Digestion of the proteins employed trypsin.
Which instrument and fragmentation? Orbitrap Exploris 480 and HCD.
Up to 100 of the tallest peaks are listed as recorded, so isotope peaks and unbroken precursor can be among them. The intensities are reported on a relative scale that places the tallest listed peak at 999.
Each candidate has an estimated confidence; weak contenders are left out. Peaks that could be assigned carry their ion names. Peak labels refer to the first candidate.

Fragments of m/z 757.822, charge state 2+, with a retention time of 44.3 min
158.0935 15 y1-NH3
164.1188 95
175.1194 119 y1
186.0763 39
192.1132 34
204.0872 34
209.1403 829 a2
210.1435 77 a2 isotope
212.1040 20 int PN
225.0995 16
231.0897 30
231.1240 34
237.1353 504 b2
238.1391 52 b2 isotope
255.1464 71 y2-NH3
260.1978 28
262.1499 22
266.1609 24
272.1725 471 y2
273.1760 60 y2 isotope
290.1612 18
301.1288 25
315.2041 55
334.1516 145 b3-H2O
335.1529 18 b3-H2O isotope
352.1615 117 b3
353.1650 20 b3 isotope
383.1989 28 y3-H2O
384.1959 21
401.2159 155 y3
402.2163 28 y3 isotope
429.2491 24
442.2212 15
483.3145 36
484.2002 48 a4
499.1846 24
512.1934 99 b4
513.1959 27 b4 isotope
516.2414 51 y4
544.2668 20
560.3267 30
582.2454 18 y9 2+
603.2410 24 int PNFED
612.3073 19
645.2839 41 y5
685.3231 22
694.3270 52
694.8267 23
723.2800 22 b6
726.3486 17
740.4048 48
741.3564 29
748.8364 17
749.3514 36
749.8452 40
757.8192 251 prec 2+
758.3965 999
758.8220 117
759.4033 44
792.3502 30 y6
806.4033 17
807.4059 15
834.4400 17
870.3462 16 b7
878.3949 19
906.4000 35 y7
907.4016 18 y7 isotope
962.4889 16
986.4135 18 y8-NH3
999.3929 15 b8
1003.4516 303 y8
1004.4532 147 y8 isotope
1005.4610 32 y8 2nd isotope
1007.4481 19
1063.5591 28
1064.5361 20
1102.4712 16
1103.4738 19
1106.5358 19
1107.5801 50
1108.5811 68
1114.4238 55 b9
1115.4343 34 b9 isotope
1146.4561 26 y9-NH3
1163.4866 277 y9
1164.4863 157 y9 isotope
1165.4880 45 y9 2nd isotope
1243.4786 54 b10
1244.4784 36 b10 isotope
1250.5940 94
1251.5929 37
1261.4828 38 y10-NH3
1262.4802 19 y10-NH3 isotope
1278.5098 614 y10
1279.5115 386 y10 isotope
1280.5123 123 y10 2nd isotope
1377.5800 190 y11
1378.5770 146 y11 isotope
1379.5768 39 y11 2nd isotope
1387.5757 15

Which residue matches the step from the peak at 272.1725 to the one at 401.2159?
The two peaks differ by 129.0434; this matches glutamate (E), residue mass 129.0426.

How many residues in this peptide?
12 amino acid residues.

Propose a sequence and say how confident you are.
HVDC[Carbamidomethyl]PNFEDEPR
How sure: 0.99

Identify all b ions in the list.
b2, b3, b4, b6, b7, b8, b9 and b10.

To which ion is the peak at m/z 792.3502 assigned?
The ion y6 accounts for m/z 792.3502: the last 6 residues (FEDEPR), charge 1+.

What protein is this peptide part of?
EGF-like domain-containing protein (692500, A0A8R2GBP3), residues 406 to 417 (shared; other genes: 5).

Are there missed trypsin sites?
No missed cleavages.